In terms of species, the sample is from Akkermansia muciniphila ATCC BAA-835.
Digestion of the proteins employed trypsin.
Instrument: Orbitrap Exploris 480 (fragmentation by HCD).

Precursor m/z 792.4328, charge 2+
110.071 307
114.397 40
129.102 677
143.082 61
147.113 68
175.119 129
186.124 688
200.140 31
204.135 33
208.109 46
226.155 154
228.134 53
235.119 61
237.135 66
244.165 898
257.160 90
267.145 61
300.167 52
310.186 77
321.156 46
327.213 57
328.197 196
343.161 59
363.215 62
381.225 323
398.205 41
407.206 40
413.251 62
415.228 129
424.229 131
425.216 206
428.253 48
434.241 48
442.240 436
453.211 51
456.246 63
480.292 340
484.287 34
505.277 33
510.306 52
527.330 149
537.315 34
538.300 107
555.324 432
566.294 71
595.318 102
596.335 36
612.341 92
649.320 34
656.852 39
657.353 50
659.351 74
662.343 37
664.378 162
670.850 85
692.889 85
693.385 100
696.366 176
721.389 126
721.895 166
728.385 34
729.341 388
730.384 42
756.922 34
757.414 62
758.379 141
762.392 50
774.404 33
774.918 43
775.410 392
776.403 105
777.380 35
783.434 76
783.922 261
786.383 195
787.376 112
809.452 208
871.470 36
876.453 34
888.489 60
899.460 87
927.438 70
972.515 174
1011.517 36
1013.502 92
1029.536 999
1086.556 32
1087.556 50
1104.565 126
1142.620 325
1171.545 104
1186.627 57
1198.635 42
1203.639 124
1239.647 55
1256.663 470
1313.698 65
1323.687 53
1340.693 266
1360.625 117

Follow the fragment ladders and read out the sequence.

Precursor m/z 792.4328, charge 2+, neutral mass 1582.851 Da.

Stepping through the y ions from the C-terminus, beginning from water plus a proton (19.018):
y1 147.113: +128.095 = K
y2 244.165: +97.052 = P
y3 381.225: +137.060 = H
y4 480.292: +99.067 = V
y5 595.318: +115.026 = D
y6 696.366: +101.048 = T
y7 809.452: +113.086 = L/I
y8 972.515: +163.063 = Y
y9 1029.536: +57.021 = G
y10 1142.620: +113.084 = L/I
y11 1256.663: +114.043 = N
Beyond the last y ion, up to the whole peptide (MH+): 327.20 = an unassigned stretch

b series (read from the N-terminus; start 1.007, a proton):
b2 143.082: +142.075 = a mass that would fit A + A
b4 328.197: +185.115 = a gap that could be G + K
b5 442.240: +114.043 = N
b6 555.324: +113.084 = L/I
b7 612.341: +57.017 = G
b8 775.410: +163.069 = Y
b9 888.489: +113.079 = L/I
b11 1104.565: +216.076 = a gap that could be C + L/I, or D + T, or E + S
b12 1203.639: +99.074 = V
b13 1340.693: +137.054 = H
Step from the final b ion to the whole peptide (MH+ - H2O): 225.15 = a gap that could be K + P

Result: (142.075 Da)(185.115 Da)NLGYLTDVHPK, incomplete where a mass is shown. Leu and Ile weigh the same, so both are written L.

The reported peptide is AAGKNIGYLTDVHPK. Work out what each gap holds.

142.075 Da is AA, whose residues add up to 142.074.
185.115 Da is GK, whose residues add up to 185.116.
Its calculated mass is 1582.847 Da, and the precursor gives 1582.851.

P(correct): 0.99
Peak assignments: 110.071 imm H; 129.102 y1-18; 143.082 b2; 147.113 y1; 186.124 int. GK; 200.140 int. NI-28; 226.155 y2-18; 228.134 int. NI; 235.119 int. HP; 237.135 int. VH; 244.165 y2; 257.160 int. AGK; 300.167 int. GKN; 310.186 b4-18; 328.197 b4; 363.215 y3-18; 381.225 y3; 413.251 int. GKNI; 424.229 b5-18; 425.216 b5-17; 442.240 b5; 453.211 int. TDVH; 480.292 y4; 527.330 a6; 537.315 b6-18; 538.300 b6-17; 555.324 b6; 595.318 y5; 612.341 b7; 662.343 b13-17^2+; 670.850 b13^2+; 692.889 y12^2+; 693.385 y12^2+ iso1; 696.366 y6; 721.389 y13^2+; 721.895 y13^2+ iso1; 758.379 b8-17; 775.410 b8; 783.922 prec-17^2+; 809.452 y7; 871.470 b9-17; 888.489 b9; 972.515 y8; 1011.517 y9-18; 1029.536 y9; 1086.556 b11-18; 1104.565 b11; 1142.620 y10; 1203.639 b12; 1239.647 y11-17; 1256.663 y11; 1340.693 b13